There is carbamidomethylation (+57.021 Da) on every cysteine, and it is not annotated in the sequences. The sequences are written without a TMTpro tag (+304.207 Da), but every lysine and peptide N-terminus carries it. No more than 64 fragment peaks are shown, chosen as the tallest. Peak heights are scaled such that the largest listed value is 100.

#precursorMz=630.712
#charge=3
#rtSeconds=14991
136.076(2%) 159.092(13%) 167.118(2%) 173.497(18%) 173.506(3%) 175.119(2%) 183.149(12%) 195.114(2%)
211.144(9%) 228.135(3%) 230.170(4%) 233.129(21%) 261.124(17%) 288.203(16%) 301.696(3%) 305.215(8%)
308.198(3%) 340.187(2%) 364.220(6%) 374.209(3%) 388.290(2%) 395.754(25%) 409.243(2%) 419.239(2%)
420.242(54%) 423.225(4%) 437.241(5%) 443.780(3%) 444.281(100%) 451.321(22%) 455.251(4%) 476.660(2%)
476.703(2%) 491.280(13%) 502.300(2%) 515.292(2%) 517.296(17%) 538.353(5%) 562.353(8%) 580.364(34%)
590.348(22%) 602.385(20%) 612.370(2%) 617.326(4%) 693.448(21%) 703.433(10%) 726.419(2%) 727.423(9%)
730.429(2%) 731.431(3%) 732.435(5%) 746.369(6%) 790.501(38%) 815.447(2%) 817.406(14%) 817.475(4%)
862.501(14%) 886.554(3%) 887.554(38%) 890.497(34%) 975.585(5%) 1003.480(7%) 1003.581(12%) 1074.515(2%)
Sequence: DPIPYLPPLEK [almost certain]
Modified residues: only the fixed ones
Formula: C78[13C]14H146N14[15N]4O23
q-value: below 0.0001
Protein: U1 small nuclear ribonucleoprotein 70 kDa (Snrnp70, Q62376)
Residues: 17-27
Order taken from the database: I3-Y5
Peak labels:
m/z 136.08: imm(Y)
m/z 167.12: internal-PP-28
m/z 183.15: internal-PI-28
m/z 195.11: internal-PP
m/z 211.14: internal-PI
m/z 233.13: internal-PY-28
m/z 261.12: internal-PY
m/z 305.22: cleaved tag
m/z 308.20: internal-PIP
m/z 340.19: internal-PLE
m/z 374.21: internal-IPY
m/z 395.75: y4(2+)
m/z 420.24: b1
m/z 437.24: internal-PPLE
m/z 444.28: y5(2+)
m/z 451.32: y1
m/z 517.30: b2
m/z 562.35: y2-18
m/z 580.36: y2
m/z 602.39: a3
m/z 612.37: b3-18
m/z 693.45: y3
m/z 790.50: y4
m/z 862.50: a5
m/z 887.55: y5
m/z 890.50: b5
m/z 975.59: a6
m/z 1003.58: b6

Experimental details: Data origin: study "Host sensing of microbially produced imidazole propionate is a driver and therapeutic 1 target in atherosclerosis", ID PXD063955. The material is from Mus musculus. The study tests whether the microbial metabolite imidazole propionate (ImP) drives atherosclerosis through the imidazoline-1 receptor in myeloid cells. Mouse bone marrow-derived macrophages and embryonic fibroblasts were treated in vitro with or without ImP (10 µM), with or without the receptor antagonist AGN192403, for 3 h, then analysed by proteomics and phosphoproteomics. The digesting enzyme was trypsin. Instrument: Orbitrap Fusion (fragmentation by HCD).